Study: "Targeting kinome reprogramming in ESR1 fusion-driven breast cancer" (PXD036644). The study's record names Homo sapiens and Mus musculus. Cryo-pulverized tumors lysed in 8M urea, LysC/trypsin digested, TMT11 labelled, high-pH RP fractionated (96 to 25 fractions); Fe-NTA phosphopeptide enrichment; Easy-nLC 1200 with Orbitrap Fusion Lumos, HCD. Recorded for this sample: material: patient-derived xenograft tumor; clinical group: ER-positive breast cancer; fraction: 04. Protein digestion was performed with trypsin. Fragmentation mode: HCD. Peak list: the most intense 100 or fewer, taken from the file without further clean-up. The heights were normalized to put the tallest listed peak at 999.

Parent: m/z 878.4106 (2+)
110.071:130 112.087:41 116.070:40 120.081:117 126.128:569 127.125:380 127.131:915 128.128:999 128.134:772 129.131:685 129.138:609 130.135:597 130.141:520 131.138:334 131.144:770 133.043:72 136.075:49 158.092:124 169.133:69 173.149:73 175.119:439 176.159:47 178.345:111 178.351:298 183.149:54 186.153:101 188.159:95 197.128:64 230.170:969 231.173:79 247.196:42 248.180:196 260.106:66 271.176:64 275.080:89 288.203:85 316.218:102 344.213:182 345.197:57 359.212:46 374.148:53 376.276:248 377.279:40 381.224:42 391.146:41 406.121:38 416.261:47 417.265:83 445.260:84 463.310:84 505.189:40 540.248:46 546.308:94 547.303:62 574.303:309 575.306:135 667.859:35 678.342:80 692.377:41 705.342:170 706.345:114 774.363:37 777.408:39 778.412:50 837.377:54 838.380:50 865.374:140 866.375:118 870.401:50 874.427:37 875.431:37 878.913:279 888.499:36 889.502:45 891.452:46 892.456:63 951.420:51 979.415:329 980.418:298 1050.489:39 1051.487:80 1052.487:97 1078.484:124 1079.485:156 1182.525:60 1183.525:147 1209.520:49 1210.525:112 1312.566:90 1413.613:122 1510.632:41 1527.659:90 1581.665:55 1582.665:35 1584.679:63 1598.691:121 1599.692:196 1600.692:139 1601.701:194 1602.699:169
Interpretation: (tmt)-NTEMC(cam)NVMMQLR, near certain, 99%
Chemical formula: C67[13C]4H123N20[15N]O22S4
Calculated mass: 1754.8139 Da
Mass error: -4.1 ppm
Explained intensity: 74%
Cleavages seen: 11 of 11
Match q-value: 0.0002
Neutral mass: 1754.807 Da
Order not shown by the fragments: none
Interpreted peaks: 128.128 [reporter]; 230.170 [intact tag]; 127.131 [reporter]; 128.134 [reporter]; 131.144 [reporter]; 129.131 [reporter]; 129.138 [reporter]; 130.135 [reporter]; 126.128 [reporter]; 130.141 [reporter]; 175.119 [y1]; 127.125 [reporter]; 131.138 [reporter]; 979.415 [b6]; 574.303 [b3]; 980.418 [b6 M+1]; 344.213 [b1]; 705.342 [b4]; 1079.485 [b7 M+1]; 865.374 [b5]; 575.306 [b3 M+1]; 1078.484 [b7]; 158.092 [y1-NH3]; 866.375 [b5 M+1]; 706.345 [b4 M+1]; 316.218 [a1]; 1052.487 [y8 M+1]; 546.308 [a3]; 288.203 [y2]; 445.260 [b2]; 417.265 [a2]; 1051.487 [y8]; 678.342 [y5]; 231.173 [intact tag M+1]; 133.043 [Imm-C(cam)]; 271.176 [y2-NH3]; 547.303 [y4]; 1182.525 [y9]; 837.377 [a5]; 374.148 [int. C(cam)NV]; 951.420 [a6]; 838.380 [a5 M+1]; 1209.520 [b8]; 416.261 [y3]; 891.452 [y7]; 391.146 [int. MMQ]; 112.087 [Imm-R-NH3]; 505.189 [int. MC(cam)NV]; 1050.489 [a7]; 777.408 [y6]; 406.121 [int. MC(cam)N]; 875.431 [y7-NH3 M+1]; 874.427 [y7-NH3]